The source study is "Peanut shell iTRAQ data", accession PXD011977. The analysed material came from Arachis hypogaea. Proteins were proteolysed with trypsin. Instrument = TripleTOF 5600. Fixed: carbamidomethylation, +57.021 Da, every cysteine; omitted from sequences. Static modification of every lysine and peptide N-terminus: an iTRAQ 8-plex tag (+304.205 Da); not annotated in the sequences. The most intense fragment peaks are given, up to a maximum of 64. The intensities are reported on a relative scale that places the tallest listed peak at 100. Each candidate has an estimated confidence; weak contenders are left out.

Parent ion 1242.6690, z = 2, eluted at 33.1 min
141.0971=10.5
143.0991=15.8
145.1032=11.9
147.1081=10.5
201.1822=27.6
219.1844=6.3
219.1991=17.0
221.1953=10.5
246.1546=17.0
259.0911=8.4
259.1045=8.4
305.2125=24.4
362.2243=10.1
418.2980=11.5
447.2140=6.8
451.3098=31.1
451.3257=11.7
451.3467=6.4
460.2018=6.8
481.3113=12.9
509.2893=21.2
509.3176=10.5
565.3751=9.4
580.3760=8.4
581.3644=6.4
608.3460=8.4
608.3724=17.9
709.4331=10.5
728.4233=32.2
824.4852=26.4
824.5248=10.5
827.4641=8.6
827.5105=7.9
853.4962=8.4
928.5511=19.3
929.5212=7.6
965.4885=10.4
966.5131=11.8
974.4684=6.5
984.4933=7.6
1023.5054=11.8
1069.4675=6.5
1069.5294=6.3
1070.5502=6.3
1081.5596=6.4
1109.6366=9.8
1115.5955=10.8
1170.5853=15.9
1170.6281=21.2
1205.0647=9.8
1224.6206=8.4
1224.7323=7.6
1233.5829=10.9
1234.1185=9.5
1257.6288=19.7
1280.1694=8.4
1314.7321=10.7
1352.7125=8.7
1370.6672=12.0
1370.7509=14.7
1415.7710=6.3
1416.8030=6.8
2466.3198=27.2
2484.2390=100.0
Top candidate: GFVTGSTDTSLWTVYNK
Probability correct: 90%
Modifications: only the fixed ones | Precursor mass error: +3.1 ppm | Explained intensity: 22% | Bond coverage: 7 of 16 | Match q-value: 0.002
Peak labels:
728.4233 y3+
305.2125 tag ion
1257.6288 b10+
928.5511 y5+
608.3724 b3+
1170.5853 b9+
481.3113 a2+
451.3257 y1+
1314.7321 y8+
1352.7125 b11-H2O+
580.3760 a3+
1069.5294 b8+
1415.7710 y9+